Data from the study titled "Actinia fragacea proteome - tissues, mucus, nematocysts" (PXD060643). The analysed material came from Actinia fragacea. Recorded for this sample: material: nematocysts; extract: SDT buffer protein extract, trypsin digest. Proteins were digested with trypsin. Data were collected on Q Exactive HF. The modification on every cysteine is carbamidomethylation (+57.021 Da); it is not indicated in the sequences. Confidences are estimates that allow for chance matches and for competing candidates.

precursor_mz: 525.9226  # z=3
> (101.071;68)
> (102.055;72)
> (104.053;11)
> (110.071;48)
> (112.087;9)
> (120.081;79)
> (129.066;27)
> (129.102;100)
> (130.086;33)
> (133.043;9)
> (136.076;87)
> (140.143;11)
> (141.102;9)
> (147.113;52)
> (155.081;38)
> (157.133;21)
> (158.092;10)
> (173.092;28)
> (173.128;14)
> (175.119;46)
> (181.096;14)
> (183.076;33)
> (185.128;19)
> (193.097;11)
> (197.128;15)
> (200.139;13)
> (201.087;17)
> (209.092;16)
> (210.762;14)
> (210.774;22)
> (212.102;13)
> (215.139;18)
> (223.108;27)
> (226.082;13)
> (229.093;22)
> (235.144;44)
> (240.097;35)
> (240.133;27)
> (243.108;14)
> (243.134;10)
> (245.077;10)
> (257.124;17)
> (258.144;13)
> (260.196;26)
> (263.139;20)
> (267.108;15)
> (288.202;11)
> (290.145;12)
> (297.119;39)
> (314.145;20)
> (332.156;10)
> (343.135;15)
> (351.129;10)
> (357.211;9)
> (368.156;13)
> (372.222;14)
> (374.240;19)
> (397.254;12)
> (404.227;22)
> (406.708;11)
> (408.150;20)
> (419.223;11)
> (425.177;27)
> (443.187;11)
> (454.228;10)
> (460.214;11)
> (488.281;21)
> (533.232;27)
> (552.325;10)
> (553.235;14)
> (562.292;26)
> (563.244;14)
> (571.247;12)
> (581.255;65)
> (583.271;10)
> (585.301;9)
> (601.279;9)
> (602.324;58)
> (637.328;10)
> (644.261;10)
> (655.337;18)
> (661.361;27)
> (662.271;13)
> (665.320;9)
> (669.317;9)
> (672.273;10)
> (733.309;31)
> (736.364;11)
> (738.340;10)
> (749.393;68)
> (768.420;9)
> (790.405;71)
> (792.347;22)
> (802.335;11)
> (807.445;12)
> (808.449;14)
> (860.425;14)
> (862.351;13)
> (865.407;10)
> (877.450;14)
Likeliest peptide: EANQQQQFNNNIK (confident, 99%)
Mods: none
Elemental formula: C65H102N22O24
Mass error: +1.4 ppm
Explained intensity: 38%
Cleavages seen: 10 of 12
Protein match: Spectrin alpha chain, non-erythrocytic 1-like (LOC116308157, A0A6P8J9G7)
Residues: 1602-1614
Stretches of unproven order: E1-A2, N3-Q4
Peak labels: [(101.071, "Q immonium"), (102.055, "a1"), (120.081, "F immonium"), (129.102, "y1-H2O"), (130.086, "y1-NH3"), (147.113, "y1"), (173.092, "a2"), (183.076, "b2-H2O"), (201.087, "b2"), (260.196, "y2"), (297.119, "b3-H2O"), (314.145, "int. ANQ"), (343.135, "int. NNN"), (357.211, "y3-NH3"), (374.240, "y3"), (425.177, "b4-H2O"), (443.187, "b4"), (488.281, "y4"), (553.235, "b5-H2O"), (571.247, "b5"), (585.301, "y5-NH3"), (602.324, "y5"), (749.393, "y6"), (860.425, "y7-NH3"), (877.450, "y7")]